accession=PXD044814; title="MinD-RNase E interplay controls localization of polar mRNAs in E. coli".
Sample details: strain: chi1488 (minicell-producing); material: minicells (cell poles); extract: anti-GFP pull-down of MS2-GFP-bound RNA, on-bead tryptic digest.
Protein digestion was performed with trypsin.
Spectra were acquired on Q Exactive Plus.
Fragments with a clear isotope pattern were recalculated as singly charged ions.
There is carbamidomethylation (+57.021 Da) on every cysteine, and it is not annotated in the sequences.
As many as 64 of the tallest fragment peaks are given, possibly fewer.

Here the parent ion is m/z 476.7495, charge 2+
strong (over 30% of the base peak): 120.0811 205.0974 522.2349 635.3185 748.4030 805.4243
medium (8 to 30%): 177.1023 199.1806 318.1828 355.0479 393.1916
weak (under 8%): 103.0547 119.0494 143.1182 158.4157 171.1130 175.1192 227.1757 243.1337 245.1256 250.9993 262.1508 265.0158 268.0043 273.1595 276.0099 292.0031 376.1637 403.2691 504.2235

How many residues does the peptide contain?
8 residues.

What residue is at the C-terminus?
R (arginine).

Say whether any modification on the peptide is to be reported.
None.

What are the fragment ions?
* 120.08 = imm F
* 143.12 = internal-GL-CO
* 171.11 = internal-GL
* 175.12 = y1
* 177.10 = a2
* 199.18 = internal-LL-CO
* 205.10 = b2
* 227.18 = internal-LL
* 243.13 = internal-LE
* 245.13 = y2-NH3
* 262.15 = y2
* 318.18 = b3
* 376.16 = y3-NH3
* 393.19 = y3
* 504.22 = y4-H2O
* 522.23 = y4
* 635.32 = y5
* 748.40 = y6
* 805.42 = y7

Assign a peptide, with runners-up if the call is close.
FGLLEMSR
Probability correct: 99%

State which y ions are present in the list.
y1, y2, y3, y4, y5, y6 and y7.

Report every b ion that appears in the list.
b2 and b3.

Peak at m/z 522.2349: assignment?
The peak at m/z 522.2349 is assigned to y4, which represents the last 4 residues (EMSR), charge 1+.

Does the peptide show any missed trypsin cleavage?
No.